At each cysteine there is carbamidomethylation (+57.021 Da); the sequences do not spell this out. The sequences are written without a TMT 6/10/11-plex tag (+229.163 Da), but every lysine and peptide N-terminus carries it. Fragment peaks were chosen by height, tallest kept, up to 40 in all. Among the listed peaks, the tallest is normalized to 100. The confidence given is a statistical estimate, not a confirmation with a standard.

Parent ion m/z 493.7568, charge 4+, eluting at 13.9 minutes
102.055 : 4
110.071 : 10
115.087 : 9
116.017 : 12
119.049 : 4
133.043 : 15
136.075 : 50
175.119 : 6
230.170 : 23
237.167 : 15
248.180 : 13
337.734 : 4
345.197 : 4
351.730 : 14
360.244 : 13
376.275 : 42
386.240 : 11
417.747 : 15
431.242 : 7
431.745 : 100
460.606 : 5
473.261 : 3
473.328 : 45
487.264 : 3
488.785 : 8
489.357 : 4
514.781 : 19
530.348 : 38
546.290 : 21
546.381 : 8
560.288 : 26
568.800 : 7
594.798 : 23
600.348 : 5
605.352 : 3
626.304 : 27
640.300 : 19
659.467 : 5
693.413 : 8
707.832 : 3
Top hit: DKCPCCYGPK 0.99
Modifications: only the fixed ones
Formula: C76[13C]12H141N18[15N]3O23S3
Calculated mass: 1970.9985 Da
Share of listed intensity explained: 61%
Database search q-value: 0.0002
Protein: Collagen alpha-3(VI) chain (COL6A3, P15989)
Location: 2390-2399
Organism: Gallus gallus
Residues whose order the peaks leave open: P4-C5
Matched peaks:
376.275 y1
473.328 y2
237.167 y2^2
530.348 y3
693.413 y4
345.197 b1
351.730 b2^2
431.745 b3^2
560.288 b5^2
640.300 b6^2
133.043 immonium C(cam)
136.075 immonium Y
230.170 whole tag

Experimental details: Origin (species): Gallus gallus. Recorded for this sample: strain: specific-pathogen-free chicken; material: bursa of Fabricius; fraction: 5. Proteins were cut into peptides with trypsin. Instrument and fragmentation method: Q Exactive Plus, HCD.